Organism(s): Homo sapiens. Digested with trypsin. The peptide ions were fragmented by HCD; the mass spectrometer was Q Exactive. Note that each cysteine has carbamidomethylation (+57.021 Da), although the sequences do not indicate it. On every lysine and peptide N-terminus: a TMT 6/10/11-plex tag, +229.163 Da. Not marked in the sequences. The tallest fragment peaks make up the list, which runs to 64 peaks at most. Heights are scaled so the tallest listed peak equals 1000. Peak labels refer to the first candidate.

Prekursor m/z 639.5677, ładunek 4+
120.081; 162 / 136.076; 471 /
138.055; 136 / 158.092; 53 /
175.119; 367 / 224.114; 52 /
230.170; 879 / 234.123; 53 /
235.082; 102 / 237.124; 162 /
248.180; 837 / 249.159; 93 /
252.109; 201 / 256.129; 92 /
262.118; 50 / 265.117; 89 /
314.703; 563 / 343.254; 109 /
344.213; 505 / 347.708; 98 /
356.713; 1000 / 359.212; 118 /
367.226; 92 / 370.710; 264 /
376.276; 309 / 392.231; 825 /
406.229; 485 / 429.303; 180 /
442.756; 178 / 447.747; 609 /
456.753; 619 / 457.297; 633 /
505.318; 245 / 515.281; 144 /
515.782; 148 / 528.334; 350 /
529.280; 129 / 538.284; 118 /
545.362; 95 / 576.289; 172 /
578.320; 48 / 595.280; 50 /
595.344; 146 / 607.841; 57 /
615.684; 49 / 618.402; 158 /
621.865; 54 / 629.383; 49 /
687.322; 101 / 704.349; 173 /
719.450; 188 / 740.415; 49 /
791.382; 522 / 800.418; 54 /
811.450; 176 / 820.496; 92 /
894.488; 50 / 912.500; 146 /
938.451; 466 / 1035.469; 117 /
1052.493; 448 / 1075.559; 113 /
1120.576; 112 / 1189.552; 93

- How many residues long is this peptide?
  19 residues in total.

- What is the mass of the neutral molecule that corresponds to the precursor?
  The m/z less the proton mass (1.00728), all multiplied by 4, is 2554.242 Da.

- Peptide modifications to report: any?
  Yes: oxidation on M4.

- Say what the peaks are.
  immonium F (120.081), immonium Y (136.076), y1-NH3 (158.092), y1 (175.119), whole tag (230.170), b1 (344.213), a2 (429.303), b2 (457.297), b3 (528.334), y4 (576.289), y9^2+ (595.280), y5-NH3 (687.322), y5 (704.349), b5-CH4SO (740.415), y6 (791.382), b6-CH4SO (811.450), b7-CH4SO (912.500), y7 (938.451), y8-NH3 (1035.469), y8 (1052.493), b8-CH4SO (1075.559), y9 (1189.552)

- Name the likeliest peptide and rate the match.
  NLAM[Oxidation]EATYINHNFSQQCLR, 90%

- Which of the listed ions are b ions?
  b1, b2 and b3.